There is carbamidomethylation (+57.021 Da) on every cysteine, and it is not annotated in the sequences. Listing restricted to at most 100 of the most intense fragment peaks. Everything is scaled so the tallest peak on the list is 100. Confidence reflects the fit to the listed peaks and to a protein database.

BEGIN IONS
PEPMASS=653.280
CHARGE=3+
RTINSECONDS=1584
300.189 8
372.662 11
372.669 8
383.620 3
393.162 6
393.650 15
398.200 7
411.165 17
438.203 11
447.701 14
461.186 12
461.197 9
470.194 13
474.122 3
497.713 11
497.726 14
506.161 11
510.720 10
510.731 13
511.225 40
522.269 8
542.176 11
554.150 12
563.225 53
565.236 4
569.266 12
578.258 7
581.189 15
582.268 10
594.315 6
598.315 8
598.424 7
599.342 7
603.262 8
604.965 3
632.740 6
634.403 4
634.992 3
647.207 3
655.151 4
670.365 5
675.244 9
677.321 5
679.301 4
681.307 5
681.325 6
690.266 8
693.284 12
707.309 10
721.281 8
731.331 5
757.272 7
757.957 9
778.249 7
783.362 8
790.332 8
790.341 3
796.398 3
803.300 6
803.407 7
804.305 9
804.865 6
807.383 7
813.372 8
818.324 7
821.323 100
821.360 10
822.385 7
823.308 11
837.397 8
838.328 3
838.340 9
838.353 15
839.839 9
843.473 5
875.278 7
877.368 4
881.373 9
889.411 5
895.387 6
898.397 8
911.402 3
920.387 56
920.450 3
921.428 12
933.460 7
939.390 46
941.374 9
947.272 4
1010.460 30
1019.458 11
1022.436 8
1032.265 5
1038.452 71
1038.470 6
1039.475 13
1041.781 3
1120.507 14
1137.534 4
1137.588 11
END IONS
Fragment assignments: y7 (821.32), b8 (1038.45), y8 (920.39), y5 (563.23), b7 (939.39), b8-NH3(2+) (511.23), a8 (1010.46), y7(2+) (411.17), y10 (1120.51), b7(2+) (470.19), b8-H2O(2+) (510.73), b9(2+) (569.27), y9 (1019.46), b5 (707.31), b14-H2O(2+) (839.84), b7-H2O(2+) (461.20), y6-NH3 (675.24), b6 (838.34), y7-NH3 (804.31), b5-NH3 (690.27), b4 (578.26), y7-H2O (803.30), b9 (1137.53), a5 (679.30)
First choice: YREEEMTVVEEADDDK
Probability correct: 0.90
Other candidates: none close
Modifications: none
Chemical formula: C80H124N20O35S
Share of listed intensity explained: 50%
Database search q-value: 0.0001
Neutral mass: 1956.818 Da

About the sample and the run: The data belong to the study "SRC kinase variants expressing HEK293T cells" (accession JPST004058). The sample was sourced from Homo sapiens. Conditions of this sample: strain: HEK293T; material: cell lysate; extract: TiO2 phosphopeptide enrichment; genotype: GFP only (control). Digest: trypsin.